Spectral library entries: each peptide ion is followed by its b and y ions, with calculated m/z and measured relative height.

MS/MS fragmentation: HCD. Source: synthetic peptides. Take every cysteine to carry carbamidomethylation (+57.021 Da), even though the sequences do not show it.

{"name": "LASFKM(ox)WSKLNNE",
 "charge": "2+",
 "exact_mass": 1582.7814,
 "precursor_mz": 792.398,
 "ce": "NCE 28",
 "peaks": [[185.128,0.75,"b2"],[262.103,0.61,"y2"],[272.160,0.64,"b3"],[376.146,0.61,"y3"],[489.230,0.25,"y4"],[547.324,0.21,"b5"],[583.287,0.43,"y9 2+"],[617.325,0.29,"y5"],[656.821,0.25,"y10 2+"],[661.850,0.50,"b11 2+"],[694.359,0.29,"b6"],[700.337,1.00,"y11 2+"],[704.357,0.61,"y6"],[718.871,0.54,"b12 2+"],[735.856,0.39,"y12 2+"],[880.439,0.29,"b7"],[890.437,0.50,"y7"],[1037.472,0.50,"y8"],[1165.567,0.36,"y9"],[1208.650,0.25,"b10"]]}

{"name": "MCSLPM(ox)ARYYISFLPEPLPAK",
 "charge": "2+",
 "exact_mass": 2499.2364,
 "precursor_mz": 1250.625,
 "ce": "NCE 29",
 "peaks": [[147.113,0.08,"y1"],[218.150,0.06,"y2"],[292.078,0.04,"b2"],[315.203,1.00,"y3"],[379.110,0.04,"b3"],[428.287,0.04,"y4"],[525.340,0.62,"y5"],[751.435,0.59,"y7"],[818.870,0.03,"b13 2+"],[864.519,0.10,"y8"],[875.412,0.04,"b14 2+"],[963.421,0.03,"b8"],[1005.032,0.05,"y17 2+"],[1093.528,0.04,"b18 2+"],[1098.619,0.08,"y10"],[1105.090,0.03,"y19 2+"],[1177.573,0.02,"b20 2+"],[1289.548,0.04,"b10"],[1402.632,0.05,"b11"],[1636.732,0.05,"b13"],[1749.816,0.31,"b14"],[1764.968,0.02,"y15"],[1975.911,0.14,"b16"]]}

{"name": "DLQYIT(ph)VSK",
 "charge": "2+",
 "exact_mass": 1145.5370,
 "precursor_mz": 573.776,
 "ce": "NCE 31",
 "peaks": [[147.113,0.29,"y1"],[229.118,1.00,"b2"],[234.145,0.52,"y2"],[333.213,0.30,"y3"],[357.177,0.57,"b3"],[514.227,0.18,"y4"],[520.240,0.17,"b4"],[627.311,0.21,"y5"],[790.375,0.79,"y6"],[814.338,0.04,"b6"]]}

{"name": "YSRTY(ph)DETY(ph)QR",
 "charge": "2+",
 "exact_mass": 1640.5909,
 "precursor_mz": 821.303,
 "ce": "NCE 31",
 "peaks": [[175.119,0.47,"y1"],[303.178,0.13,"y2"],[407.204,0.20,"b3"],[546.207,0.15,"y3"],[647.255,0.49,"y4"],[696.255,0.84,"y9 2+"],[739.771,0.46,"y10 2+"],[776.297,0.51,"y5"],[866.308,1.00,"b6"],[891.324,0.19,"y6"],[995.351,0.19,"b7"],[1134.354,0.14,"y7"],[1235.402,0.35,"y8"],[1467.487,0.11,"b10"]]}

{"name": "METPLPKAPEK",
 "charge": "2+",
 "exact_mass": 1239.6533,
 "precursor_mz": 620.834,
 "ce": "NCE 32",
 "peaks": [[147.113,0.16,"y1"],[261.090,0.94,"b2"],[276.155,0.03,"y2"],[335.200,0.09,"y6 2+"],[362.138,0.35,"b3"],[373.208,0.31,"y3"],[391.742,0.06,"y7 2+"],[440.269,0.30,"y8 2+"],[444.245,0.16,"y4"],[459.191,0.01,"b4"],[490.792,0.44,"y9 2+"],[555.314,0.06,"y10 2+"],[572.275,0.04,"b5"],[572.340,0.03,"y5"],[669.393,1.00,"y6"],[782.477,0.11,"y7"],[868.460,0.04,"b8"],[879.530,0.82,"y8"],[980.578,0.23,"y9"],[1094.555,0.03,"b10"],[1109.620,0.06,"y10"]]}

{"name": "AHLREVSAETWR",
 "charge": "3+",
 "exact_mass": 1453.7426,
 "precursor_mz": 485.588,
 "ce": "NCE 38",
 "peaks": [[175.119,0.31,"y1"],[209.103,0.49,"b2"],[239.648,0.06,"b4 2+"],[304.169,0.14,"b5 2+"],[322.187,0.07,"b3"],[353.703,0.05,"b6 2+"],[361.198,0.14,"y2"],[397.219,0.08,"b7 2+"],[432.738,0.01,"b8 2+"],[462.246,0.56,"y3"],[478.288,0.04,"b4"],[567.289,0.17,"y9 2+"],[591.289,0.31,"y4"],[607.331,0.12,"b5"],[623.831,1.00,"y10 2+"],[662.326,0.28,"y5"],[692.360,0.12,"y11 2+"],[706.399,0.05,"b6"],[749.358,0.38,"y6"],[793.432,0.06,"b7"],[848.426,0.09,"y7"],[864.469,0.03,"b8"],[977.469,0.13,"y8"],[993.511,0.02,"b9"]]}

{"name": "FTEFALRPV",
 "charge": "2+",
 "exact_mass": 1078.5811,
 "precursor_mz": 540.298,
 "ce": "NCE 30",
 "peaks": [[215.139,0.30,"y2"],[249.123,0.42,"b2"],[278.184,0.02,"y5 2+"],[351.719,0.02,"y6 2+"],[371.240,0.25,"y3"],[378.166,0.16,"b3"],[416.240,0.01,"y7 2+"],[433.232,0.02,"b7 2+"],[484.324,0.38,"y4"],[525.234,0.02,"b4"],[555.361,0.66,"y5"],[596.271,0.02,"b5"],[702.430,0.92,"y6"],[831.472,1.00,"y7"],[865.457,0.15,"b7"],[932.520,0.25,"y8"]]}

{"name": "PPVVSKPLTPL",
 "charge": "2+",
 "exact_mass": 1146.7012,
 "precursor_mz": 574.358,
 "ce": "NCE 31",
 "peaks": [[132.102,0.01,"y1"],[195.113,0.03,"b2"],[229.155,1.00,"y2"],[294.181,0.09,"b3"],[330.202,0.10,"y3"],[393.250,0.10,"b4"],[460.284,0.08,"b9 2+"],[480.282,0.05,"b5"],[508.811,0.03,"b10 2+"],[525.832,0.12,"y10 2+"],[540.339,0.05,"y5"],[608.377,0.24,"b6"],[668.434,0.01,"y6"],[705.429,0.02,"b7"],[755.466,0.06,"y7"],[818.513,0.07,"b8"],[854.535,0.12,"y8"],[919.561,0.32,"b9"],[953.603,0.05,"y9"],[1050.656,0.06,"y10"]]}

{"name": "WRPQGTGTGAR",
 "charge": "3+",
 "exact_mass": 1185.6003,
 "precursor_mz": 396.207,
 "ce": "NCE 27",
 "peaks": [[175.119,0.15,"y1"],[202.616,0.06,"y4 2+"],[220.624,0.02,"b3 2+"],[231.127,0.01,"y5 2+"],[246.156,0.05,"y2"],[281.651,0.02,"y6 2+"],[284.653,0.02,"b4 2+"],[303.178,0.55,"y3"],[313.164,0.10,"b5 2+"],[343.188,0.27,"b2"],[363.688,0.08,"b6 2+"],[374.191,0.02,"y8 2+"],[392.198,0.02,"b7 2+"],[404.225,0.36,"y4"],[422.717,0.13,"y9 2+"],[440.240,0.02,"b3"],[461.247,1.00,"y5"],[471.233,0.02,"b9 2+"],[500.768,0.73,"y10 2+"],[562.294,0.14,"y6"],[568.299,0.15,"b4"],[619.316,0.28,"y7"],[625.320,0.26,"b5"],[726.368,0.05,"b6"],[747.374,0.08,"y8"],[783.390,0.05,"b7"],[844.427,0.02,"y9"]]}